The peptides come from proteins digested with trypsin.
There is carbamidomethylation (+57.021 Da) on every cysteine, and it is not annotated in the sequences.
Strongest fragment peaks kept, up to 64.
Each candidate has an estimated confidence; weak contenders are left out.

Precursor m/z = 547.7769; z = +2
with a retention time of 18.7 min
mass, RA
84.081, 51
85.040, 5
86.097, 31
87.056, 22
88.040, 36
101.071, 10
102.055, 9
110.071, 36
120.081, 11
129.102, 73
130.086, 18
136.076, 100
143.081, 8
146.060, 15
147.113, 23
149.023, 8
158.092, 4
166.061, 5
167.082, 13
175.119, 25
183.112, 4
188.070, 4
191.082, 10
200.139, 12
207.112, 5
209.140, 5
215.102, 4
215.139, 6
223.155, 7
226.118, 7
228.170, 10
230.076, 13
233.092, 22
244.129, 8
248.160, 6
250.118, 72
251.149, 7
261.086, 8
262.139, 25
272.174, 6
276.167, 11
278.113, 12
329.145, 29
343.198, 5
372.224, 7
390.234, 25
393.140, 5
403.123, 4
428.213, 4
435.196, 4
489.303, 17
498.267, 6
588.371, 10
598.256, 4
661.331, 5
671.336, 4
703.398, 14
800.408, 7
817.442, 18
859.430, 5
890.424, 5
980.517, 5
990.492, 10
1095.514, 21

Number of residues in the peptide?
The peptide is 9 residues long.

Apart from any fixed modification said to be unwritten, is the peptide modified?
No, none.

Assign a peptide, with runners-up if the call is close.
NYNDVVKDK
Match confidence: almost certain
Other possibilities: none in contention

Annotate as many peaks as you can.
  84.081 imm K-NH3
  87.056 a1
  88.040 imm D
  129.102 y1-H2O
  130.086 y1-NH3
  136.076 imm Y
  147.113 y1
  215.102 int(DV)
  228.170 int(VK)
  230.076 int(ND)
  244.129 y2-H2O
  250.118 a2
  261.086 b2-NH3
  262.139 y2
  278.113 b2
  329.145 int(NDV)
  343.198 y6-H2O++
  372.224 y3-H2O
  390.234 y3
  393.140 int(YND)
  428.213 int(NDVV)
  489.303 y4
  588.371 y5
  703.398 y6
  800.408 y7-NH3
  817.442 y7

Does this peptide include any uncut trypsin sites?
Yes: after K7 (1 in all).